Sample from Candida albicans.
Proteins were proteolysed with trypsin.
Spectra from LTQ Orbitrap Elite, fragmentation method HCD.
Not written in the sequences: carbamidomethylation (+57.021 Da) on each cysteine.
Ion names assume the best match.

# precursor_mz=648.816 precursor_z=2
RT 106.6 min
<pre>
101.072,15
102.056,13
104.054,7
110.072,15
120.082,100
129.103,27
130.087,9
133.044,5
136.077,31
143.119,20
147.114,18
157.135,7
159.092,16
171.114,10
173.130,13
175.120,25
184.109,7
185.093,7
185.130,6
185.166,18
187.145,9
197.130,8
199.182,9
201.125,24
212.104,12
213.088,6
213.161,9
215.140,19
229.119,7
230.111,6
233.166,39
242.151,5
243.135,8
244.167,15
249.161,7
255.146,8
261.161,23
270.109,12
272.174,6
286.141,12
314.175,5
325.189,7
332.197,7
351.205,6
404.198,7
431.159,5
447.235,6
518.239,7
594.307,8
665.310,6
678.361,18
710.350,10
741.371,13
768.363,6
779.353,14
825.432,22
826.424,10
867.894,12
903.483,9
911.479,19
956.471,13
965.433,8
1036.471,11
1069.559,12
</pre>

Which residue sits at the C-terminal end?
Lysine (K)

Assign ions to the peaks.
147.114 = y_1 +K; 244.167 = y_2 +P; 404.198 = y_3 +C; 518.239 = y_4 +N; 665.310 = y_5 +F; 779.353 = y_6 +N; 965.433 = y_7 +W; 1036.471 = y_8 +A; 261.161 = b_2 +FL; 332.197 = b_3 +A; 129.103 = y_1-H2O; 130.087 = y_1-NH3; 233.166 = a_2; 120.082 = Imm-F; 133.044 = Imm-C(cam); 159.092 = Imm-W

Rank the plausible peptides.
FLAWNFNCPK
Est. probability: 0.99

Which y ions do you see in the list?
y1, y2, y3, y4, y5, y6, y7 and y8.

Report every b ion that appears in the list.
b2 and b3.

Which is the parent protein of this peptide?
Ifg3p (IFG3, A0A1D8PMX7), residues 135 to 144.

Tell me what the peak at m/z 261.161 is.
m/z 261.161 is due to b_2, that is, the first 2 residues (FL), charge 1+.